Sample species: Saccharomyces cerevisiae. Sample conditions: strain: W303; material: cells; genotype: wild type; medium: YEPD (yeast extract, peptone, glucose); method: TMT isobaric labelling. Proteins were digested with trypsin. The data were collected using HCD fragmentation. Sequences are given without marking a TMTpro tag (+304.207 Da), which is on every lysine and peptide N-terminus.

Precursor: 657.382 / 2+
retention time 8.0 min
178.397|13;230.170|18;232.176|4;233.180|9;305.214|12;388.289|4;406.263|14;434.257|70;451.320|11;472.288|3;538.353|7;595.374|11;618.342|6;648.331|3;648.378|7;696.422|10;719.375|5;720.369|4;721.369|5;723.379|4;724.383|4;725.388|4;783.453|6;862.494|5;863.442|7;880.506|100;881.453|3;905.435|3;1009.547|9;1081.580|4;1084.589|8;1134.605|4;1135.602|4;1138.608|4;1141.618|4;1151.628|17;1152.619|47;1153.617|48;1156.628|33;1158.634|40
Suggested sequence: EPSTGSK [99%]
Modified residues: only the fixed ones; Monoisotopic mass: 1312.7484 Da; Backbone bonds with an ion: 6 of 6; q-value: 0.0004; Order not fixed by the main ion series: none
Annotated peaks:
* 305.214 = whole tag
* 406.263 = a1
* 434.257 = b1
* 451.320 = y1
* 538.353 = y2
* 595.374 = y3
* 618.342 = b3
* 648.378 = precursor-H2O^2
* 696.422 = y4
* 783.453 = y5
* 862.494 = y6-H2O
* 863.442 = b6
* 880.506 = y6